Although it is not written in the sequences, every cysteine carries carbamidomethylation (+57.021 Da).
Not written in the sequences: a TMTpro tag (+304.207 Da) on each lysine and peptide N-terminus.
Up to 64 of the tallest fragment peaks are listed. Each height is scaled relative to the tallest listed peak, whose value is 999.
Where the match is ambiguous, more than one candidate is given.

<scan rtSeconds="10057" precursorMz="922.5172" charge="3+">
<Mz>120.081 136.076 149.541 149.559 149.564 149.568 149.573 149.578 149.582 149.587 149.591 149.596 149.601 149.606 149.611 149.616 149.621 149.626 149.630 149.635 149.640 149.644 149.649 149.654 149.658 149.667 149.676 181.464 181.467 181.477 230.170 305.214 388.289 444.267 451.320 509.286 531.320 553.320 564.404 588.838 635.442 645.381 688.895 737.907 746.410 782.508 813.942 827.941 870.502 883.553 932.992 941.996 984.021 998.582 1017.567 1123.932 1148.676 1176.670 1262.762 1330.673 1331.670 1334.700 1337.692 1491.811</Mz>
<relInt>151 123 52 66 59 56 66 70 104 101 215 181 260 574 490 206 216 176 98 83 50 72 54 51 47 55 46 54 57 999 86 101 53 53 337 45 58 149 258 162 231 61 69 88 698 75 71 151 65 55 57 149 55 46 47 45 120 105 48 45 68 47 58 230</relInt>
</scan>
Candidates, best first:
* SRPLEFAAISDYLDTFALK: near certain
Monoisotopic mass: 2764.5297 Da; Mass error: +0.0 ppm; Explained intensity: 41%; Source protein: Sorting nexin-30 (Snx30, Q8CE50); Organism: Mus musculus; Residues whose order the peaks leave open: S1-E5, F6-A7
Fragment ions:
  451.32 y1
  564.40 y2
  635.44 y3
  782.51 y4
  883.55 y5
  998.58 y6
  444.27 b5^2
  553.32 b7^2
  1176.67 b8
  588.84 b8^2
  645.38 b9^2
  688.90 b10^2
  1491.81 b11
  746.41 b11^2
  827.94 b12^2
  942.00 b14^2
  531.32 b2-17
  870.50 b5-17
  1017.57 b6-17
  509.29 b6-17^2
  932.99 b14-18^2
  1148.68 a8
  120.08 immonium F
  136.08 immonium Y
  305.21 tag ion

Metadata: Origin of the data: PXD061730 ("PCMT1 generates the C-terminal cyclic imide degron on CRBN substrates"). The study covers Homo sapiens and Mus musculus. Conditions of this sample: run type: fraction series; material: hippocampus; tmt channels: wild type and Crbn knockout mice (4 each); fraction: 7. Cleavage enzyme: trypsin. The spectra come from Orbitrap Eclipse, and fragmentation was by HCD.